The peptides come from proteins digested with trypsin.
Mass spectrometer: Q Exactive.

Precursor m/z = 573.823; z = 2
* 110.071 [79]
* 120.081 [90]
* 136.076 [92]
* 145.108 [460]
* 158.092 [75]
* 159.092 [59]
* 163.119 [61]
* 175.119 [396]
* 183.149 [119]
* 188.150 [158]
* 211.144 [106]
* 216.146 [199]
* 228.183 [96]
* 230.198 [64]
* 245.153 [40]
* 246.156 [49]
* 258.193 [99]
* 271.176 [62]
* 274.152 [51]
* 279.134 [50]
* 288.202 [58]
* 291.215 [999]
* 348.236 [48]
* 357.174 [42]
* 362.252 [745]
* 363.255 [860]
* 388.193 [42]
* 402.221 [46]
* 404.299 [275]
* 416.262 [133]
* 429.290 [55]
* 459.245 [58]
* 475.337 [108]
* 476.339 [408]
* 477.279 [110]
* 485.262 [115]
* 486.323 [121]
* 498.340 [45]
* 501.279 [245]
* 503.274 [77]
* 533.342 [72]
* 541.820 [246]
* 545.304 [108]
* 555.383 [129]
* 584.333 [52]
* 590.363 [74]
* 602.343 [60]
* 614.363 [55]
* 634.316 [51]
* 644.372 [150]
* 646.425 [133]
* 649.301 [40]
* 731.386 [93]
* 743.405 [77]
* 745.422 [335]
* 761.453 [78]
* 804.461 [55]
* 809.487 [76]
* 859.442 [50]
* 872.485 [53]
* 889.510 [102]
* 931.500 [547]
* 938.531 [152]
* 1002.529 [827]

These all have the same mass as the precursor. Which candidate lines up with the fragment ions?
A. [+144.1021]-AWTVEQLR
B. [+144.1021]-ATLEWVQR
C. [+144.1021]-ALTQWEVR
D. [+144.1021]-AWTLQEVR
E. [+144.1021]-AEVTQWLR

Final answer: A, [+144.1021]-AWTVEQLR.

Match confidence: 99%
Identified fragments:
mz,ion
145.11,tag ion
158.09,y1-NH3
159.09,imm. W
175.12,y1
188.15,a1
216.15,b1
271.18,y2-NH3
288.20,y2
357.17,internal VEQ
402.22,b2
416.26,y3
485.26,b3-H2O
503.27,b3
545.30,y4
584.33,b4-H2O
602.34,b4
644.37,y5
731.39,b5
745.42,y6
859.44,b6
931.50,y7